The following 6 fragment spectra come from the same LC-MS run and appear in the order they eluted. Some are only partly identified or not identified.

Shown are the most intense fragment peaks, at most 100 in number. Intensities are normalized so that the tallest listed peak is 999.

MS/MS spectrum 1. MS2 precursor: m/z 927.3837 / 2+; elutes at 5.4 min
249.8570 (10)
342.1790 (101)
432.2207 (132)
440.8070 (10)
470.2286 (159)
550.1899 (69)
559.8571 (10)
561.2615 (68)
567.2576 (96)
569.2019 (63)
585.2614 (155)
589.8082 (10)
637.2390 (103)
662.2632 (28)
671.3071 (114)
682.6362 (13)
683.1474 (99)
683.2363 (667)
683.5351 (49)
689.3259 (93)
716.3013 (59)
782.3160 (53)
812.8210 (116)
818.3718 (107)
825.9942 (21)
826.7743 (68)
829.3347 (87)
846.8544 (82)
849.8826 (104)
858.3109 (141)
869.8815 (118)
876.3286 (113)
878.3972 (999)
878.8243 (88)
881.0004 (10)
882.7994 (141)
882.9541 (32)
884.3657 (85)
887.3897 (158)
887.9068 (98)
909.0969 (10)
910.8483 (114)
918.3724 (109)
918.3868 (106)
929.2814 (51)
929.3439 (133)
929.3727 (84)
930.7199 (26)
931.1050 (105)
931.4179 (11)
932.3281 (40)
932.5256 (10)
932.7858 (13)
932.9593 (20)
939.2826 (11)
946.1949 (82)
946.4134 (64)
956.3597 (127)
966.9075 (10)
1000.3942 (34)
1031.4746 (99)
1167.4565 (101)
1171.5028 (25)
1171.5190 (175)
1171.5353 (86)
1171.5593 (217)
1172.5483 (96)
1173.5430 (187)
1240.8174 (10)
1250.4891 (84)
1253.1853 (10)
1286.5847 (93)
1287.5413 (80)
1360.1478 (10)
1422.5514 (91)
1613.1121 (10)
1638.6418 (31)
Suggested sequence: SKS(+79.97)GQDPQQEQEQER
Chance of being right: 85%
Other possibilities: S(+79.97)KSGQDPQQEQEQER - 15%
These differ only in where the modification sits.
Formula: C69H113N24O34P
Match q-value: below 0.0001
Assigned peaks (first sequence):
ion	m/z
b4-98	342.18
y3	432.22
b5-98	470.23
y4	561.26
b6-98	585.26
y5-18	671.31
b6	683.24
y5	689.33
y6	818.37
p-98^2+	878.40
p-18^2+	918.39
y7	946.41
y9	1171.54
y9 iso1	1172.55
y10	1286.58
b12	1422.55
y13	1638.64

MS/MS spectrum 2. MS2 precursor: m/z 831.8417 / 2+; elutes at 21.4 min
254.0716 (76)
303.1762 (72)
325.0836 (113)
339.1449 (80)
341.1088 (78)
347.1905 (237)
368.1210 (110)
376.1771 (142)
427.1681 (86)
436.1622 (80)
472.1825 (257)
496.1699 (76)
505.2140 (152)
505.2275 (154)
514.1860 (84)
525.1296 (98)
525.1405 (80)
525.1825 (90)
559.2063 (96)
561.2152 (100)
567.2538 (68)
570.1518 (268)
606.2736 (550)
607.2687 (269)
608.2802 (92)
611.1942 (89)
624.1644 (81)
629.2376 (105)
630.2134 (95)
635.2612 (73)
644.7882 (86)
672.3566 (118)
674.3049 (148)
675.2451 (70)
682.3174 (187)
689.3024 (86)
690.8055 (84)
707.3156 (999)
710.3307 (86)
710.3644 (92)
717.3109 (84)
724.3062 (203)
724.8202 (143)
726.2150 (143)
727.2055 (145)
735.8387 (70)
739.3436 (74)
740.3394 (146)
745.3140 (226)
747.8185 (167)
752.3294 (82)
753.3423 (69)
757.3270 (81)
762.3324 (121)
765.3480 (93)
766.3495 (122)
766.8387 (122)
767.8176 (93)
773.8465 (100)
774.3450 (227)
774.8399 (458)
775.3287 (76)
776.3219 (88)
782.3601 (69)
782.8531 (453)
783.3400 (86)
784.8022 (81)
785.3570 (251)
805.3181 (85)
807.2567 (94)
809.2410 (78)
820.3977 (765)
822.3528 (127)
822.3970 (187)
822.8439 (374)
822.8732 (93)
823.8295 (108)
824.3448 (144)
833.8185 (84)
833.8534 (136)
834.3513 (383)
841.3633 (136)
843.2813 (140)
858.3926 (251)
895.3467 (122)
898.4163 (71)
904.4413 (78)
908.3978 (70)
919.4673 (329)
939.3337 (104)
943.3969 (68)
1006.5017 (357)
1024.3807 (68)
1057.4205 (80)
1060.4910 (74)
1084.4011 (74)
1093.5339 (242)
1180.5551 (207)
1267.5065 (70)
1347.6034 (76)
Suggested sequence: SNS(+79.97)NSSSVITTEDNK
Chance of being right: 80%
Other possibilities: S(+79.97)NSNSSSVITTEDNK - 15%
These differ only in where the modification sits.
Assigned peaks (first sequence):
ion	m/z
y3	376.18
b5-98	472.18
y4	505.23
b6-98	559.21
b5	570.15
y5	606.27
y13-98^2+	682.32
y6-18	689.30
y6	707.32
b7-18	726.22
y14-98^2+	739.34
b8-98	745.31
p-98^2+	782.85
y7	820.40
p-18^2+	822.84
b8	843.28
b9-98	858.39
y8	919.47
b9-17	939.33
y9	1006.50
b10	1057.42
b11-98	1060.49
y10	1093.53
y11	1180.56

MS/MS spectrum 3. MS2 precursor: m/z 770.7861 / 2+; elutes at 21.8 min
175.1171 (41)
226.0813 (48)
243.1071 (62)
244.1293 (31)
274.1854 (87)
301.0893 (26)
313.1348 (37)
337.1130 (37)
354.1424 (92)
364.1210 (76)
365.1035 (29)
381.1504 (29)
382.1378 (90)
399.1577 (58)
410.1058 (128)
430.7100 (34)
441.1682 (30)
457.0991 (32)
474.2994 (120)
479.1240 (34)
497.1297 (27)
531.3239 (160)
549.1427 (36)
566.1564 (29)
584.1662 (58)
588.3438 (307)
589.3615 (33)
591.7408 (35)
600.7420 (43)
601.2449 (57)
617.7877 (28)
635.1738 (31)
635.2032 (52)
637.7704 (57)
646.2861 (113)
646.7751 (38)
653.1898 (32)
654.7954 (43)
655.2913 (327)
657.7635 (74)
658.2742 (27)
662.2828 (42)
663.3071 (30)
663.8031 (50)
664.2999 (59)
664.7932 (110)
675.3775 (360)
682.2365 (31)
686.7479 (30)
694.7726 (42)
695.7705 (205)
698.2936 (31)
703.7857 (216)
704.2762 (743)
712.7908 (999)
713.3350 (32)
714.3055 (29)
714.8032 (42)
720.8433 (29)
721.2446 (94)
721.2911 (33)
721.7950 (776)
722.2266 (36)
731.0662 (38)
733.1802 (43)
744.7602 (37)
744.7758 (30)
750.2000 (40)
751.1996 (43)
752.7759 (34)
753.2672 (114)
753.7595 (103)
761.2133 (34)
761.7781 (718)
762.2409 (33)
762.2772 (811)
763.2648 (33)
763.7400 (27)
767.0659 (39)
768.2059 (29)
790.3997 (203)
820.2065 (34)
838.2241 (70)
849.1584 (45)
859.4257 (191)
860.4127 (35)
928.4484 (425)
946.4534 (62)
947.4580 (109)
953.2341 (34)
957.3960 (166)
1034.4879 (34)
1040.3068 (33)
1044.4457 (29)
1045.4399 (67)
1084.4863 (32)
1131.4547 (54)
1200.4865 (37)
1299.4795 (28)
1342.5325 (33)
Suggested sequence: QNS(+79.97)SSS(+79.97)DSGGSIVR
Chance of being right: 99%
Other possibilities: none found
Formula: C52H91N19O31P2
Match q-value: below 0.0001
Assigned peaks:
ion	m/z
y1	175.12
b2-17	226.08
b2	243.11
y2	274.19
b4-98	399.16
b3	410.11
y4	474.30
b4-18	479.12
b4	497.13
y5	531.32
b5-18	566.16
b5	584.17
y6	588.34
y12-98^2+	600.74
y12-98^2+ iso1	601.24
b6-98	653.19
y13-98^2+	657.76
y7	675.38
p-98^2+	721.80
p-18^2+	761.78
p-17^2+	762.28
b7-98	768.21
y8	790.40
b7-17	849.16
y9-98	859.43
y10-98	946.45
b8	953.23
y9	957.40
y10	1044.45
y11	1131.45
y12-98	1200.49

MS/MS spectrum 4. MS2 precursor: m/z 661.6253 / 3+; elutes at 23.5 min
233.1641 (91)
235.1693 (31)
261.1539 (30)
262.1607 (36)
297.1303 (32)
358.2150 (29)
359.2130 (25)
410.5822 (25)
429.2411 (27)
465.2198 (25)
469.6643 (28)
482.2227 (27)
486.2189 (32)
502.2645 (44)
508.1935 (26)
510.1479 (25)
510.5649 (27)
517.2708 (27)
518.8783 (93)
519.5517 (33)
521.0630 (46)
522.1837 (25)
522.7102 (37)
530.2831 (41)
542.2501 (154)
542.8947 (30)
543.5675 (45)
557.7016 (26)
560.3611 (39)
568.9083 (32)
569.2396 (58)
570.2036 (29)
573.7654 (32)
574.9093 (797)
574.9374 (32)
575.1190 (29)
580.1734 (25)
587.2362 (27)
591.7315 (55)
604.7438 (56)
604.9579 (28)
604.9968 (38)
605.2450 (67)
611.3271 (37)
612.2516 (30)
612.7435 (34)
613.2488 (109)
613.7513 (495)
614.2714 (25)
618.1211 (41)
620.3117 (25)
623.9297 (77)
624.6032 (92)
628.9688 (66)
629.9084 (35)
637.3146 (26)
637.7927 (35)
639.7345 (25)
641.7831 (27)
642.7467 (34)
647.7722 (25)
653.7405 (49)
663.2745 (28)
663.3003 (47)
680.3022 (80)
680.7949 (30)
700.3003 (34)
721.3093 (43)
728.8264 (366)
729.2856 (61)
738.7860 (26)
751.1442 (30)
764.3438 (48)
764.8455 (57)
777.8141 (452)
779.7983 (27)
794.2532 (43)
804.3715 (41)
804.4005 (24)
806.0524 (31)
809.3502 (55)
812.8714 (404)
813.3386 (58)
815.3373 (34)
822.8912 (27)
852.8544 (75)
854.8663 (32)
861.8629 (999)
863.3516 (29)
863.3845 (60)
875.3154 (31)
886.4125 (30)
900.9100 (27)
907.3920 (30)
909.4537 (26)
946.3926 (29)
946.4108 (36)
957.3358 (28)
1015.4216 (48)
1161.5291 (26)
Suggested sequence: LFPAPS(+79.97)EKSHEETDSTK
Chance of being right: 55%
Other possibilities: LFPAPSEKS(+79.97)HEETDSTK - 40%
These differ only in where the modification sits.
Assigned peaks (first sequence):
ion	m/z
a2	233.16
b3	358.22
b4	429.24
y15^3+	574.91
y16^3+	623.93
p-98^3+	628.97
y6-17	663.27
y6	680.30
y13-98^2+	728.83
y12^2+	729.29
y14-98^2+	764.34
y14-98^2+ iso1	764.85
y13^2+	777.81
y7	809.35
y15-98^2+	812.87
y14^2+	813.34
y15-18^2+	852.85
y15^2+	861.86
y16-98^2+	886.41
y8	946.41
y9-18	1015.42
y10	1161.53

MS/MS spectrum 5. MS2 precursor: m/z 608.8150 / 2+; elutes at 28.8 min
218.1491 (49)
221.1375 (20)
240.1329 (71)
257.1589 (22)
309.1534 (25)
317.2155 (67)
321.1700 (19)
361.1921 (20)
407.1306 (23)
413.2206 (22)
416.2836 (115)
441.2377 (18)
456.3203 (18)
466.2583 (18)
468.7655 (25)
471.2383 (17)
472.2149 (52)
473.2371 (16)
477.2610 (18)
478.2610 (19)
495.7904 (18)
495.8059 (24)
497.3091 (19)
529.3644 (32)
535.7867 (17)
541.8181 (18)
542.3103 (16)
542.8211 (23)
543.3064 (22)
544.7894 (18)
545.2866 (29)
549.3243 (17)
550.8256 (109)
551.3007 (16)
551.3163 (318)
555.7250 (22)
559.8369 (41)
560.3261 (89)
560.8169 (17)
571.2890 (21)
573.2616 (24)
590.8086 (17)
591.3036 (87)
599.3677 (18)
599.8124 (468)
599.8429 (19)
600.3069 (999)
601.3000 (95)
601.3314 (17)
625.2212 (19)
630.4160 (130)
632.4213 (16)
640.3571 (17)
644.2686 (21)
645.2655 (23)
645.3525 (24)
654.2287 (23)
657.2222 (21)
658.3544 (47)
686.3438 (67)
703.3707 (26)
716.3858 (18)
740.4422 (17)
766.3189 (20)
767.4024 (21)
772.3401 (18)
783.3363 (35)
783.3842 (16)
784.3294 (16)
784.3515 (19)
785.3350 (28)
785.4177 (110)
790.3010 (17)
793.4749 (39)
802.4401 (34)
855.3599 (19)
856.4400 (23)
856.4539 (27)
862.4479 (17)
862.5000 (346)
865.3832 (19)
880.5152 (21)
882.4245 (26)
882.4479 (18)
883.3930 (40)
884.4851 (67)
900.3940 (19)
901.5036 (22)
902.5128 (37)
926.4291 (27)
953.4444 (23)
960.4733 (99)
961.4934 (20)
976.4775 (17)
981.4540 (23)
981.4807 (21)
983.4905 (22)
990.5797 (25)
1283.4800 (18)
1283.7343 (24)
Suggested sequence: QKS(+79.97)YTLVVAK
Chance of being right: 99%
Other possibilities: none found
Formula: C52H90N13O18P
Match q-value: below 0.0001
Assigned peaks:
ion	m/z
y2	218.15
b2-17	240.13
b2	257.16
y3	317.22
b3-17	407.13
y4	416.28
y5	529.36
y9-18^2+	535.79
y9^2+	544.79
p-18^2+	599.81
p-17^2+	600.31
y6	630.42
b6-98	703.37
b6-18	783.34
b6-17	784.33
y7	793.47
b7-98	802.44
y8-98	862.50
b7-17	883.39
b8-98	901.50
y8	960.47
b8-18	981.48

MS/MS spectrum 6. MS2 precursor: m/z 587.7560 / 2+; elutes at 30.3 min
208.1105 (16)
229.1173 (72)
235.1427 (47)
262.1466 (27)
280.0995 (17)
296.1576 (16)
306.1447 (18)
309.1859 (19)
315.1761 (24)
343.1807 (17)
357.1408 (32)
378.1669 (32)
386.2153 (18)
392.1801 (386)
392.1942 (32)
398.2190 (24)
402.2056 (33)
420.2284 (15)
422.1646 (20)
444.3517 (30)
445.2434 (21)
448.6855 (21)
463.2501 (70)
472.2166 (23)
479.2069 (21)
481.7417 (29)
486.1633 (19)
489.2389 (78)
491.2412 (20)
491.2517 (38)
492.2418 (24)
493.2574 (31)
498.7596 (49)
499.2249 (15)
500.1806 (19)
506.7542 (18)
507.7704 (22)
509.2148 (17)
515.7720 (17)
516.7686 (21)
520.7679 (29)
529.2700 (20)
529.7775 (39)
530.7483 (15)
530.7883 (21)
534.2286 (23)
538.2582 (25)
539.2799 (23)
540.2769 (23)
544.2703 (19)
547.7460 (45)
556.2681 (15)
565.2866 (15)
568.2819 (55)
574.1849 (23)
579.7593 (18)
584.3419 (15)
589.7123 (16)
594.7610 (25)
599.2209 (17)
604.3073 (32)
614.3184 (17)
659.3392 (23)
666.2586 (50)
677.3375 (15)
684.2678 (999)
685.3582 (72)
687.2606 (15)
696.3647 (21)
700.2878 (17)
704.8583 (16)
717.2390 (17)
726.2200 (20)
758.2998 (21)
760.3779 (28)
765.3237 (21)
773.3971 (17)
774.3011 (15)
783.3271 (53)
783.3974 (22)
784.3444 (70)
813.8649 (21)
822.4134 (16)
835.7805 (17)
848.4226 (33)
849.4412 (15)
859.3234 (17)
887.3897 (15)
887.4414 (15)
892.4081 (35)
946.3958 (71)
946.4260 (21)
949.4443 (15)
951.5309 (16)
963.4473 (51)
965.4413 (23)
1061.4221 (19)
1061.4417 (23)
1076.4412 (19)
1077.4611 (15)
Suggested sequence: LDYVPSS(+79.97)ASR
Chance of being right: 55%
Other possibilities: LDYVPSSAS(+79.97)R - 45%
These differ only in where the modification sits.
Assigned peaks (first sequence):
ion	m/z
b2	229.12
y2	262.15
y3-18	315.18
y7-98^2+	343.18
b3	392.18
y4-98	402.21
a4	463.25
y5-98	489.24
b4	491.25
y4	500.18
y6-18	666.26
y6	684.27
y7-98	685.36
y7-18	765.32
y7	783.33
y8-98	848.42
y8	946.40
y9-98	963.45
y9	1061.42

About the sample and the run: Material from Homo sapiens was analysed. The digestion used trypsin. Instrument | autoflex.